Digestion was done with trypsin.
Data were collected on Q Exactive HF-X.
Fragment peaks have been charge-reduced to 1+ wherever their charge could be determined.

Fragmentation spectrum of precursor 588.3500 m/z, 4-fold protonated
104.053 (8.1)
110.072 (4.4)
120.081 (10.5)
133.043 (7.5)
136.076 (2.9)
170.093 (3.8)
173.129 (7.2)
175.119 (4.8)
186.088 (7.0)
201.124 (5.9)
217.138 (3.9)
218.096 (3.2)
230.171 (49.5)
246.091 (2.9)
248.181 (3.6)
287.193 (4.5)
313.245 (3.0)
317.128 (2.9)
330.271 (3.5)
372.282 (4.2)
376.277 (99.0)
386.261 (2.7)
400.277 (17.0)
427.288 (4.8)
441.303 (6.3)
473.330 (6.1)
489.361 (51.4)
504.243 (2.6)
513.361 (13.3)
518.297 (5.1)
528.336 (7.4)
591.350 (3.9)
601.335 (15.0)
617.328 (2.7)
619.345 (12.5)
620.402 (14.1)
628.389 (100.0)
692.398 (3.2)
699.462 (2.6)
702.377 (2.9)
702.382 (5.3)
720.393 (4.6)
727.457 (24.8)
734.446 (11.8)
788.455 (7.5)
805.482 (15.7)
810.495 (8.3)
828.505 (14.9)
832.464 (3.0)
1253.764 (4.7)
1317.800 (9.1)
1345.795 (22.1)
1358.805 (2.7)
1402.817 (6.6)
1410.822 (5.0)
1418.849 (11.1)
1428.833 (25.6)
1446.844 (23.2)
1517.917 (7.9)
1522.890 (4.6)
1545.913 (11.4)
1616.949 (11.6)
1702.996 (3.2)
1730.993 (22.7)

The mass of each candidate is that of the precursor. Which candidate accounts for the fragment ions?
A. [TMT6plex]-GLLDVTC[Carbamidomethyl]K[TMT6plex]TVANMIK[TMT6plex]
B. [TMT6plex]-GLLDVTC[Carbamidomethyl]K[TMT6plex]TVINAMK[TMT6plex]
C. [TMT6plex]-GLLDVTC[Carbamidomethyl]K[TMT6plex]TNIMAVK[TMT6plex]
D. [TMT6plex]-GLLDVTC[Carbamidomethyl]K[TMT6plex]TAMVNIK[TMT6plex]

Choice A, [TMT6plex]-GLLDVTC[Carbamidomethyl]K[TMT6plex]TVANMIK[TMT6plex]. Count the b and y ions that match: 17 for A, 13 for B, 10 for C and 11 for D.

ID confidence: 99%
Explained peaks: immonium M 104.05, immonium C(cam) 133.04, int(VT-CO) 173.13, int(AN) 186.09, int(VT) 201.12, int(NM-CO) 218.10, intact tag 230.17, int(NM) 246.09, b1 287.19, int(ANM) 317.13, a2 372.28, y1 376.28, b2 400.28, y2 489.36, b3 513.36, int(C[Carbamidomethyl]K[TMT6plex]) 518.30, int(TC[Carbamidomethyl]K[TMT6plex]-H2O) 601.34, int(TC[Carbamidomethyl]K[TMT6plex]) 619.35, y3 620.40, b4 628.39, a5 699.46, int(TC[Carbamidomethyl]K[TMT6plex]T) 720.39, b5 727.46, y4 734.45, y5-NH3 788.46, y5 805.48, b6-H2O 810.50, b6 828.51, a8 1317.80, b8 1345.80, a9 1418.85, b9-H2O 1428.83, b9 1446.84, a10 1517.92, y9 1522.89, b10 1545.91, b11 1616.95, a12 1703.00, b12 1730.99